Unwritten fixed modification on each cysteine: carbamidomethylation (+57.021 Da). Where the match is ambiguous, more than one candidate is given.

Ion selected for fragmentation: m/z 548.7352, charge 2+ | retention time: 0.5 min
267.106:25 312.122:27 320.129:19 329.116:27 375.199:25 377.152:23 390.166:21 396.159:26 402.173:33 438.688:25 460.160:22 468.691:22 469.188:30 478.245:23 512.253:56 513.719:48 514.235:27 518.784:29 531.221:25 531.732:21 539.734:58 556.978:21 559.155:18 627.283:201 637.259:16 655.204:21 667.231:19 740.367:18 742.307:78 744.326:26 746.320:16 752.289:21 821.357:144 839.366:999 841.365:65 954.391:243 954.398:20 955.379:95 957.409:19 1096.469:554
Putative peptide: AADPDDHEAR
P(correct): 0.99
Chemical formula: C43H65N15O19
Theoretical neutral mass: 1095.4581 Da
Precursor mass error: -2.1 ppm
Matched intensity: 76%
Bonds covered: 6 of 9
Protein: Thioredoxin (CCNA_00109, A0A0H3C5Z7)
Protein's organism: Caulobacter vibrioides
Precursor neutral mass: 1095.456 Da
Specificity: one end was not made by the enzyme
Order not fixed by the main ion series: E8-R10
Peak labels:
267.106 HE internal
375.199 y(3)
468.691 y(8)-18^2+
469.188 y(8)-17^2+
512.253 y(4)
539.734 p-18^2+
627.283 y(5)
742.307 y(6)
821.357 y(7)-18
839.366 y(7)
954.391 y(8)
1096.469 p

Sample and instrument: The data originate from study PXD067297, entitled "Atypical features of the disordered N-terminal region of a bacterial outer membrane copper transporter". Species sampled: Caulobacter vibrioides NA1000. Experimental condition: strain: NA1000; medium: PYE. The digest was prepared with trypsin. The experiment used timsTOF Pro as its mass spectrometer.